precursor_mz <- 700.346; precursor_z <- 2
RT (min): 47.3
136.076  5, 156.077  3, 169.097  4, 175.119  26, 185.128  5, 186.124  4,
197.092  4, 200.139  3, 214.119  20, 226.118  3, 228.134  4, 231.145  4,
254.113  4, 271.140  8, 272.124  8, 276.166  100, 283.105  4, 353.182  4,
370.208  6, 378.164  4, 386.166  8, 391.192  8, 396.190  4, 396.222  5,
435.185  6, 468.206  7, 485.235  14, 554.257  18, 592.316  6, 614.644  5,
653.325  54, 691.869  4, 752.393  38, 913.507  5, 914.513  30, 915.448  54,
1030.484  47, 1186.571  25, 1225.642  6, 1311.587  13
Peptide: VNK[+27.9949]DYVVYDTR
Probability: 0.90
Theoretical neutral mass: 1398.6779 Da
Share of listed intensity explained: 81%
Bonds covered: 9 of 10
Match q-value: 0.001
Observed mass: 1398.677 Da
Marked peaks:
136.076  5 [imm. Y], 156.077  3 [?], 169.097  4 [?], 175.119  26 [y1], 185.128  5 [?], 186.124  4 [a2],
197.092  4 [b2-NH3], 200.139  3 [?], 214.119  20 [b2], 226.118  3 [?], 228.134  4 [?], 231.145  4 [?],
254.113  4 [?], 271.140  8 [internal-NK[+27.9949]], 272.124  8 [internal-K[+27.9949]D], 276.166  100 [y2], 283.105  4 [?], 353.182  4 [b3-NH3],
370.208  6 [b3], 378.164  4 [internal-DYV], 386.166  8 [internal-NK[+27.9949]D], 391.192  8 [y3], 396.190  4 [?], 396.222  5 [?],
435.185  6 [internal-K[+27.9949]DY], 468.206  7 [b4-NH3], 485.235  14 [b4], 554.257  18 [y4], 592.316  6 [?], 614.644  5 [?],
653.325  54 [y5], 691.869  4 [?], 752.393  38 [y6], 913.507  5 [?], 914.513  30 [?], 915.448  54 [y7],
1030.484  47 [y8], 1186.571  25 [y9], 1225.642  6 [?], 1311.587  13 [?]

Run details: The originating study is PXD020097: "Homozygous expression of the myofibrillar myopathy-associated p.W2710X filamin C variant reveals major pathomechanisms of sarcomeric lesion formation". The sample originates from Mus musculus. Sample details: material: soleus muscle fiber sarcoplasm, laser-microdissected; extract: tryptic digest. The digest was prepared with trypsin. Acquired on Q Exactive.